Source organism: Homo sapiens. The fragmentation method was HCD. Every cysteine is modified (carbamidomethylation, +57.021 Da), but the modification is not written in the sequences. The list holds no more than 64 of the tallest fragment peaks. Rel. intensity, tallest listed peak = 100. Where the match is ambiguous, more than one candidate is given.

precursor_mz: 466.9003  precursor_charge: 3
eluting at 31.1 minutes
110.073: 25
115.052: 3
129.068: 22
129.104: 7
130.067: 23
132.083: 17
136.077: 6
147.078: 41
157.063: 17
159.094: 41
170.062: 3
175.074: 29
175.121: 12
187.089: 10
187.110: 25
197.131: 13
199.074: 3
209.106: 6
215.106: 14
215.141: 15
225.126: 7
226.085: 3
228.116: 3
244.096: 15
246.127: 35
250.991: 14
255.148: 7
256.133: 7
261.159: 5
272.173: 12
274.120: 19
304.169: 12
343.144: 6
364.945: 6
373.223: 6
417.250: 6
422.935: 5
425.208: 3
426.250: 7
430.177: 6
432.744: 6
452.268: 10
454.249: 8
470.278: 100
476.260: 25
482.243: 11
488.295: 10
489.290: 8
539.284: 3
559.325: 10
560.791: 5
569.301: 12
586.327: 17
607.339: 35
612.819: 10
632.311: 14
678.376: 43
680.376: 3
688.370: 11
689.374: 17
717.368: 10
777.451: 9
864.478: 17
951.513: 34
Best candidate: SSSWSSVAHPTPR
ID confidence: secure, 99%
Modified residues: none
Elemental formula: C60H91N19O20
Monoisotopic mass: 1397.6688 Da
Error: +7.3 ppm
Matched intensity: 65%
Protein match: Proto-oncogene c-Rel (REL, Q04864)
Taxon: Homo sapiens
Measured neutral mass: 1397.679 Da
Order not shown by the fragments: none
Peak assignments:
m/z 110.073: immonium H
m/z 147.078: a2
m/z 157.063: b2-H2O
m/z 159.094: immonium W
m/z 175.074: b2
m/z 175.121: y1
m/z 187.110: int. SV
m/z 209.106: int. AH
m/z 244.096: b3-H2O
m/z 246.127: int. SW-CO
m/z 255.148: y2-NH3
m/z 272.173: y2
m/z 274.120: int. SW
m/z 304.169: y5 2+
m/z 373.223: y3
m/z 430.177: b4-H2O
m/z 432.744: y8 2+
m/z 452.268: y4-H2O
m/z 470.278: y4
m/z 476.260: y9 2+
m/z 560.791: y10-NH3 2+
m/z 569.301: y10 2+
m/z 607.339: y5
m/z 612.819: y11 2+
m/z 678.376: y6
m/z 777.451: y7
m/z 864.478: y8
m/z 951.513: y9